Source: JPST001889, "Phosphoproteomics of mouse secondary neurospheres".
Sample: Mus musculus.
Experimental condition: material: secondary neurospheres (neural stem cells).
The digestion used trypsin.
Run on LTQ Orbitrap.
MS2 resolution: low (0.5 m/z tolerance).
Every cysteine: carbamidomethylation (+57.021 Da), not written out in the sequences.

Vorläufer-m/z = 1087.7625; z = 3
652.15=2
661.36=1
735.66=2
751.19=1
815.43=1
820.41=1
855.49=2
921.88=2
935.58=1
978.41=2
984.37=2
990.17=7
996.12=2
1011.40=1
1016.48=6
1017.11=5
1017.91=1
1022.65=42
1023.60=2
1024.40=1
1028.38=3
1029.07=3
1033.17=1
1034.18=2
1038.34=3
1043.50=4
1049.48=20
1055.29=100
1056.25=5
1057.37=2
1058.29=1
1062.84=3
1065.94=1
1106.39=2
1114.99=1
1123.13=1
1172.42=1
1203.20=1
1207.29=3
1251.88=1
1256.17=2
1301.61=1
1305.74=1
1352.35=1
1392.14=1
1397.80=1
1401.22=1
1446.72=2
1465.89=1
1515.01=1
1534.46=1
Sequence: NVRS[Phospho]DVS[Phospho]DQEEDEES[Phospho]ERCPVSINLSK 75% / NVRS[Phospho]DVS[Phospho]DQEEDEESERCPVS[Phospho]INLSK 15% / NVRS[Phospho]DVS[Phospho]DQEEDEESERCPVSINLS[Phospho]K 5%
The doubt is over which residue is modified.
Species: Mus musculus
Neutral mass: 3260.266 Da
Fragment matches under the best match: y14-H2O^2 = 855.49 | b16-H3PO4^2 = 996.12 | y25^3 = 1049.48 | precursor-H3PO4^3 = 1055.29 | y20-H3PO4^2 = 1207.29